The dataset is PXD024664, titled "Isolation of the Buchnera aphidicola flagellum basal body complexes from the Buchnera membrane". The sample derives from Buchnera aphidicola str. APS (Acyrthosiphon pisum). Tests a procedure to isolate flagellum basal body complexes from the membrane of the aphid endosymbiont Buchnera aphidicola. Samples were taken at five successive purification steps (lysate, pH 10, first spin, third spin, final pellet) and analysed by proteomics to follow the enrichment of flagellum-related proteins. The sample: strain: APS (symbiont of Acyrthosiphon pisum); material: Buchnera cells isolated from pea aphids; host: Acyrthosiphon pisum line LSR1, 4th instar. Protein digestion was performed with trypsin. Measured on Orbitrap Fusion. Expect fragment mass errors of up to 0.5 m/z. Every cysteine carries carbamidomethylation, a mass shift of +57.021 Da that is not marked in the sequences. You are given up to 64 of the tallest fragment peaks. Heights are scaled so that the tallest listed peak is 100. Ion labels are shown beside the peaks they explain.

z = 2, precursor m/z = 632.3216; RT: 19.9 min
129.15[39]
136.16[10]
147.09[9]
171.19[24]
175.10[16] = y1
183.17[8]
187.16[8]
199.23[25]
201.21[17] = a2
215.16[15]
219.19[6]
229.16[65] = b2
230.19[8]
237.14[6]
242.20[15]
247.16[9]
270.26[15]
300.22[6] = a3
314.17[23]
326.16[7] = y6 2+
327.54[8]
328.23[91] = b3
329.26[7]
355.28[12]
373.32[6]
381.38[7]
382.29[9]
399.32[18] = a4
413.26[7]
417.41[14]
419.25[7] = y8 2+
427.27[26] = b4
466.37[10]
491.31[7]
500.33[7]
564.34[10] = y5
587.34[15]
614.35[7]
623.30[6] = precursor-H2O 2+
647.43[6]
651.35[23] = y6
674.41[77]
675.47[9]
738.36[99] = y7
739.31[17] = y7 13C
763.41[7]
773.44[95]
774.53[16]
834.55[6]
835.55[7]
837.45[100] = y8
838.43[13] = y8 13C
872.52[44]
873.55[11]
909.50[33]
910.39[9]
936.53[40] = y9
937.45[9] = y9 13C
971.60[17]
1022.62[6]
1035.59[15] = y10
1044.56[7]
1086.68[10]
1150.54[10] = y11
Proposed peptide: IDVVVSSM(ox)GNAR - very high
Formula: C51H90N16O19S
Monoisotopic mass: 1262.6289 Da
Precursor mass error: -0.2 ppm
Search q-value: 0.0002
Measured neutral mass: 1262.629 Da